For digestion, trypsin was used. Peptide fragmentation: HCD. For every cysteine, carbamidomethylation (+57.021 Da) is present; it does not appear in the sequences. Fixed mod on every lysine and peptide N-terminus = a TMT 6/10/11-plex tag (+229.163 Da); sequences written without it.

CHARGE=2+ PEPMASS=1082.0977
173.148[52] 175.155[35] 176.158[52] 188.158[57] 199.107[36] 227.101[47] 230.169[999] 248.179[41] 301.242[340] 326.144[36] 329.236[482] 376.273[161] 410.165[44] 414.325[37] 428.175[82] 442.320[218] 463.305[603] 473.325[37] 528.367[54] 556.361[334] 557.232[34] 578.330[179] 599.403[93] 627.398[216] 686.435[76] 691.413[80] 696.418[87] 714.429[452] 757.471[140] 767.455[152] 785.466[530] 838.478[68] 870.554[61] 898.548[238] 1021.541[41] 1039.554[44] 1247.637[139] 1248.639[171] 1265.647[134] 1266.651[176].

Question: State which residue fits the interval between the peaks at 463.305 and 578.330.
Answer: The spacing of 115.025 matches aspartate (D), whose residue mass is 115.027.

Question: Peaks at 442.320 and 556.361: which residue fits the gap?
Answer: The difference is 114.041, which corresponds to asparagine (N), residue mass 114.043.

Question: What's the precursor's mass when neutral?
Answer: Result 2162.181 Da; calc: (m/z − 1.00728) × 2.

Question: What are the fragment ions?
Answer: 376.273 is y1; 463.305 is y2; 578.330 is y3; 691.413 is y4; 1039.554 is y7; 1265.647 is y9; 329.236 is b1; 442.320 is b2; 556.361 is b3; 627.398 is b4; 714.429 is b5; 785.466 is b6; 898.548 is b7; 1021.541 is y7-H2O; 1247.637 is y9-H2O; 696.418 is b5-H2O; 767.455 is b6-H2O; 301.242 is a1; 414.325 is a2; 528.367 is a3; 599.403 is a4; 686.435 is a5; 757.471 is a6; 870.554 is a7; 199.107 is int. PE-CO; 227.101 is int. PE; 230.169 is cleaved tag; 1248.639 is y9-H2O iso1; 1266.651 is y9 iso1

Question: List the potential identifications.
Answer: VLNASAIPEGQYIDSK, probability 0.99

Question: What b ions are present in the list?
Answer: b1, b2, b3, b4, b5, b6 and b7.

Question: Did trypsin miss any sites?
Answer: None.

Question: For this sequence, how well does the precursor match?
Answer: Compared with the calculated m/z (1082.1067), the error amounts to -8.3 ppm.

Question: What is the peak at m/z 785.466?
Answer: The peak at m/z 785.466 is the ion b6, which here means the first 6 residues (VLNASA), charge 1+.